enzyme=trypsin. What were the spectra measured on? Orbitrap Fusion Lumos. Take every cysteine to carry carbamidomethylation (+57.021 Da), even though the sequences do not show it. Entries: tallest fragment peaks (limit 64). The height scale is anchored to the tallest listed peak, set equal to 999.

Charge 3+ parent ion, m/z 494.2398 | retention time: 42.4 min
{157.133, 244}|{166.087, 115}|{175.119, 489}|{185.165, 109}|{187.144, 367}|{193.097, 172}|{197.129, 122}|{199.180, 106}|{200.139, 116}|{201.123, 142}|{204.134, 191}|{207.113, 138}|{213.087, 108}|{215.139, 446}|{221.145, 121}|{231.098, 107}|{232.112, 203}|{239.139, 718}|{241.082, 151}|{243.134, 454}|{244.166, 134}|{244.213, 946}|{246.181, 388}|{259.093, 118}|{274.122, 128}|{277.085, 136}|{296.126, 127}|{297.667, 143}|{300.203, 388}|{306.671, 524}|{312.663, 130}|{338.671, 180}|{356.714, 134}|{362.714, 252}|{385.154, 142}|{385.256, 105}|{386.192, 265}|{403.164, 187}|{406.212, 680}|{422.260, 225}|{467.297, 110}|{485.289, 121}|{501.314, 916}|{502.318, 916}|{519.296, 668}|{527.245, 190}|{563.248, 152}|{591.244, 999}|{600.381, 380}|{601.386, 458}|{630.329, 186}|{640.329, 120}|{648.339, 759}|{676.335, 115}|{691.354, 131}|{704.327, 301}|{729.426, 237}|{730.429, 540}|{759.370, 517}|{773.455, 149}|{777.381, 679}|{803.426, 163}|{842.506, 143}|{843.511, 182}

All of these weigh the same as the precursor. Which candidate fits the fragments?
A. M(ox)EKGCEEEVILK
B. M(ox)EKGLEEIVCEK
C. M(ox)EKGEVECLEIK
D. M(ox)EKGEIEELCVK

Answer: D

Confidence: 99%
Ion assignments: b5 591.244; y5 648.339; y3 406.212; y6 777.381; y4 519.296; y6-H2O 759.370; y2 246.181; b6 704.327; b5-CH4SO 527.245; internal-ELC 403.164; y5-H2O 630.329; a5 563.248; internal-ELC-H2O 385.154; b2 277.085; b5 2+ 296.126; b6-CH4SO 640.329; a6 676.335; b2-CH4SO 213.087